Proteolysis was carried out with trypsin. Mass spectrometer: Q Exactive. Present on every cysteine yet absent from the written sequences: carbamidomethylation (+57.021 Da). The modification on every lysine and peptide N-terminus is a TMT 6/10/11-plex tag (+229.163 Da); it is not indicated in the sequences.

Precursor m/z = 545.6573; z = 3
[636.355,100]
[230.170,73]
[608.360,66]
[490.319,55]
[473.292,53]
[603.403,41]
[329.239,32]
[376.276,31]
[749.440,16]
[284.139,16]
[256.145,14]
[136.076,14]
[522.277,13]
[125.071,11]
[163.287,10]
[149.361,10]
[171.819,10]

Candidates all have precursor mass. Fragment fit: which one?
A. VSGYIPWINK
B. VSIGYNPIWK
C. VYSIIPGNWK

Answer: A, VSGYIPWINK. Number of matched b and y ions: 7 for A, 3 for B and 2 for C.

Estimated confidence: 0.99
What each peak is:
- 376.276: y1
- 490.319: y2
- 603.403: y3
- 329.239: b1
- 473.292: b3
- 636.355: b4
- 749.440: b5
- 608.360: a4
- 256.145: int(PW-CO)
- 284.139: int(PW)
- 136.076: imm(Y)
- 230.170: intact tag